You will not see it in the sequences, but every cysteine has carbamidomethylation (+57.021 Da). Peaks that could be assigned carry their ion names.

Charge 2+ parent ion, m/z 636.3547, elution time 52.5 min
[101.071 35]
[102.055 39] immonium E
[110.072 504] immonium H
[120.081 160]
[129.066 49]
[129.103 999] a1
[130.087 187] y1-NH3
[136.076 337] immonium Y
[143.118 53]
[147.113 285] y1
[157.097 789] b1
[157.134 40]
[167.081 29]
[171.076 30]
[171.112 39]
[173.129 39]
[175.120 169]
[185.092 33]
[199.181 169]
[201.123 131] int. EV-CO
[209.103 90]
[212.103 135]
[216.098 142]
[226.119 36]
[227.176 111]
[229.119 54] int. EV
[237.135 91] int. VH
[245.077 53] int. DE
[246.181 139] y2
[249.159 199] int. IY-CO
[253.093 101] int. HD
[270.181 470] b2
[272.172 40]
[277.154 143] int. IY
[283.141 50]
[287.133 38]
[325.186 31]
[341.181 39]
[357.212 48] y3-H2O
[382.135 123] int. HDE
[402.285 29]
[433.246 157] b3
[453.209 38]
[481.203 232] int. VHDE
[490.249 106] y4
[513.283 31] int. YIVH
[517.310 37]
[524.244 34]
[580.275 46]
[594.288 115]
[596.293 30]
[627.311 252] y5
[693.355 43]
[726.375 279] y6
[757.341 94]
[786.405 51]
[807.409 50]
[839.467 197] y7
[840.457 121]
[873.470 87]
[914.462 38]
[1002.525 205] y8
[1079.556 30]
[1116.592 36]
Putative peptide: [Carbamyl]-IIYIVHDEVK, very high
PTMs: carbamylation on the N-terminus; Elemental formula: C59H94N14O17; Precursor mass error: +2.1 ppm; Backbone bonds with an ion: 8 of 9; Protein: Proteasome subunit alpha type-3 (PSMA3, P25788); Protein positions: 197-206; Measured neutral mass: 1270.695 Da; Residues the ladder does not order: D7-E8

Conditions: Sampled organism(s): Homo sapiens. Proteolysis was carried out with trypsin. Fragmentation type: HCD.